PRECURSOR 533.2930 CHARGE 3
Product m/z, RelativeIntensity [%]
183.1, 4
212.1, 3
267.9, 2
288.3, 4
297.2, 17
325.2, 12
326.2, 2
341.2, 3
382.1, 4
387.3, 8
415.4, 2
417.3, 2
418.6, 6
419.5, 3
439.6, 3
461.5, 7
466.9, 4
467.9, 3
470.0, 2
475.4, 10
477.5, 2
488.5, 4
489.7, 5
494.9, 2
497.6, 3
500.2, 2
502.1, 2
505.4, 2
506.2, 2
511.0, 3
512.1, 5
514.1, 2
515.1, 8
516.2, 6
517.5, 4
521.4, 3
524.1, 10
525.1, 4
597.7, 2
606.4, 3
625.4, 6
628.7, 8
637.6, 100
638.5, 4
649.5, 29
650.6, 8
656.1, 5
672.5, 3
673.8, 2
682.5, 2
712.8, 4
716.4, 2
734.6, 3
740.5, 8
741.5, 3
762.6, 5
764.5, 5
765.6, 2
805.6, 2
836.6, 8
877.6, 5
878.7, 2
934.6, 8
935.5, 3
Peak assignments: 288.3 [y2 +LR] | 387.3 [y3 +V] | 649.5 [y5 +DF] | 762.6 [y6 +L] | 637.6 [y12^2] | 212.1 [b3 +GGP] | 325.2 [b4 +I] | 836.6 [b10] | 475.4 [b11^2 +L] | 606.4 [b13^2 +DF] | 524.1 [b12-18^2] | 297.2 [a4] | 650.6 [y5 iso1]
Top hit: GGPIPNTGAALDFVLR
ID confidence: almost certain
Modified residues: none
Elemental formula: C72H116N20O21
Error: -3.3 ppm
Matched intensity: 54%
Neutral mass: 1596.857 Da
Residues whose order the peaks leave open: G1-P3, P5-A10, D12-F13, L15-R16

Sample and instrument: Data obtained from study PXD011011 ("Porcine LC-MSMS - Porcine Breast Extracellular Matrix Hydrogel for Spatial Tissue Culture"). The sample originates from Sus scrofa domesticus. Experimental condition: material: decellularized breast fatty tissue extracellular matrix. The protease used was trypsin. What were the spectra measured on? LTQ Orbitrap Elite. Fragment masses are of low resolution, good to about 0.5 m/z.